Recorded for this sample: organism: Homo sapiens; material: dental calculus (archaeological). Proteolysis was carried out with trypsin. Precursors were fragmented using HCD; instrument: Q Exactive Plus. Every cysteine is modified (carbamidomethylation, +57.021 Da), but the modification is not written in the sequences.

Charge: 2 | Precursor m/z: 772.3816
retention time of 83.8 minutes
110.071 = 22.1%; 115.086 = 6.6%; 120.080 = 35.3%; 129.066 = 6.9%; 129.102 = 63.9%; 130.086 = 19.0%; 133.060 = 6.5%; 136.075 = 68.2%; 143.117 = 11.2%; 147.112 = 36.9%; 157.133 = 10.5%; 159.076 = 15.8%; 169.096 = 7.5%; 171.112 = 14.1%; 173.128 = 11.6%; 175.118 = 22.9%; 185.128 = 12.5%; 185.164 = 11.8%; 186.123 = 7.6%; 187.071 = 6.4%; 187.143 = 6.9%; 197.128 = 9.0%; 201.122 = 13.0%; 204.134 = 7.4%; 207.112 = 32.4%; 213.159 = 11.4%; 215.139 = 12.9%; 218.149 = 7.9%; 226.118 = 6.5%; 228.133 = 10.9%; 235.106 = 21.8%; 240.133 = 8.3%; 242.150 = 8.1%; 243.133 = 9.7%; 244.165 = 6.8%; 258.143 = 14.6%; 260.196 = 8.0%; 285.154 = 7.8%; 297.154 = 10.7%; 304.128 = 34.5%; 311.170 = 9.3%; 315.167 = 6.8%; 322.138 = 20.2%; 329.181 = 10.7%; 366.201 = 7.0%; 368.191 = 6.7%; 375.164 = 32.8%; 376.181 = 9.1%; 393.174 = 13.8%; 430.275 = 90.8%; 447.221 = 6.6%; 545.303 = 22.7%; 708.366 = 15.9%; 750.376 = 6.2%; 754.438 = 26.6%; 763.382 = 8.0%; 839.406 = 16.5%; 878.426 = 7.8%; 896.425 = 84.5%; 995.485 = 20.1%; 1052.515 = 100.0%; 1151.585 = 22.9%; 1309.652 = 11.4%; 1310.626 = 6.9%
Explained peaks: immonium Y 136.075; internal AV-CO 143.117; internal AL-CO 157.133; internal SA 159.076; internal AV 171.112; y1 175.118; internal AL 185.128; internal DA 187.071; a2 207.112; internal AVG 228.133; b2 235.106; internal SAV-H2O 240.133; internal SAV 258.143; b3-H2O 304.128; internal SAVG 315.167; b3 322.138; b4-H2O 375.164; b4 393.174; y4 430.275; y5 545.303; y6 708.366; prec-H2O++ 763.382; y7 839.406; y8 896.425; y9 995.485; y10 1052.515; y11 1151.585; y13 1309.652
Likeliest peptide: AYSAVGVGMYDALAR (confidence 99%)
Molecular formula: C68H106N18O21S | Theoretical neutral mass: 1542.7501 Da | Precursor mass error: -0.9 ppm | Share of listed intensity explained: 62% | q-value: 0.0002